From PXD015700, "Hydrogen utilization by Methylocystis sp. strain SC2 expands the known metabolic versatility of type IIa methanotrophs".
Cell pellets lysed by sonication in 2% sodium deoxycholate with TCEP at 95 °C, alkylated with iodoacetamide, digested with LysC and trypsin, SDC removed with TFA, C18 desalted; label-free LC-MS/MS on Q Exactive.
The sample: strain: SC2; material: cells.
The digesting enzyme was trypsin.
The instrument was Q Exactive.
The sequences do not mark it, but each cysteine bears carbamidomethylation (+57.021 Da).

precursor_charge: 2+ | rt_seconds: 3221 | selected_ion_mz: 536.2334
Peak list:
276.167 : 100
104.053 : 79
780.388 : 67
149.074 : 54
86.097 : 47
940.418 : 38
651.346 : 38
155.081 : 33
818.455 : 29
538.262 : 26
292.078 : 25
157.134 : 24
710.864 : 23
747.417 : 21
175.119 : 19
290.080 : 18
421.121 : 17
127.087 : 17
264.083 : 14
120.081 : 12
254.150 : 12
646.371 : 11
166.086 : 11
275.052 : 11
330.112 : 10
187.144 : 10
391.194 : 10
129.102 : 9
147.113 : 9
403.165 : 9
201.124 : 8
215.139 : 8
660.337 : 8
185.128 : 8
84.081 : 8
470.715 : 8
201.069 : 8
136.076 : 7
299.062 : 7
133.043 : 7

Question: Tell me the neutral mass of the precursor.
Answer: 1070.452 Da, where the mass equals 2 times (m/z − 1.00728).

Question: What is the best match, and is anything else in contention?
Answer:
- MCELFDTR - 0.99

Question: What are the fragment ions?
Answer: 276.167 y2 | 104.053 immonium M | 780.388 y6 | 86.097 immonium L/I | 940.418 y7 | 651.346 y5 | 538.262 y4 | 292.078 b2 | 175.119 y1 | 290.080 internal-CE | 421.121 b3 | 264.083 a2 | 120.081 immonium F | 391.194 y3 | 403.165 internal-CEL | 470.715 y7++ | 133.043 immonium C(cam)
Further peaks fit a co-eluting peptide: GPVATMLVQR (2+, m/z 536.30): 155.081 b2 | 254.150 b3 | 646.371 y5 | 747.417 y6 | 818.455 y7